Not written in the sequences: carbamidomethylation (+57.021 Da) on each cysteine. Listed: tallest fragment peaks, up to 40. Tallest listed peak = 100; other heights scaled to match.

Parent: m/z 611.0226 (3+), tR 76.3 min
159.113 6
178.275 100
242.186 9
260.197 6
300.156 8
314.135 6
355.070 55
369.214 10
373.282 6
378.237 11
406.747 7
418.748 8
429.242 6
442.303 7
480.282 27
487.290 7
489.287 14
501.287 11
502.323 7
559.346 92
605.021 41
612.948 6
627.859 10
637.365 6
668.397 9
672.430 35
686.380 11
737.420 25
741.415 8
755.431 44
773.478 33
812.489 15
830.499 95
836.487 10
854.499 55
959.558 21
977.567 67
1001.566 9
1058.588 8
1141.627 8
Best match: LKISPESVFGTLGELIK
Certainty: very high
Modifications: none
Formula: C85H143N19O25
Mass error: -2.3 ppm
Share of listed intensity explained: 79%
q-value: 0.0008
From protein: Structural maintenance of chromosomes protein 3 (SMC3, P47037)
Order not fixed by the main ion series: L1-K2, I3-S4, P5-E6, I16-K17
Peak assignments:
| m/z | ion |
|---|---|
| 242.186 | b2 |
| 260.197 | y2 |
| 300.156 | LGE internal |
| 314.135 | SPE internal |
| 369.214 | b7-H2O^2+ |
| 373.282 | y3 |
| 378.237 | y7-H2O^2+ |
| 406.747 | y8-H2O^2+ |
| 418.748 | b8-H2O^2+ |
| 442.303 | b4 |
| 480.282 | y9-H2O^2+ |
| 489.287 | y9^2+ |
| 501.287 | b9^2+ |
| 502.323 | y4 |
| 559.346 | y5 |
| 605.021 | parent-H2O^3+ |
| 627.859 | b12-H2O^2+ |
| 668.397 | b6 |
| 672.430 | y6 |
| 686.380 | y13-H2O^2+ |
| 737.420 | b7-H2O |
| 755.431 | b7 |
| 773.478 | y7 |
| 812.489 | y8-H2O |
| 830.499 | y8 |
| 836.487 | b8-H2O |
| 854.499 | b8 |
| 959.558 | y9-H2O |
| 977.567 | y9 |
| 1001.566 | b9 |
| 1058.588 | b10 |
| 1141.627 | b11-H2O |

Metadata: Sample origin: Saccharomyces cerevisiae. Recorded for this sample: material: purified proteins (cohesin, Tof1-Csm3, Chl1); treatment: with Mrc1; extract: size exclusion chromatography crosslink enrichment; fraction: SEC fraction 7. Protease: trypsin. MS used: Orbitrap Fusion Lumos.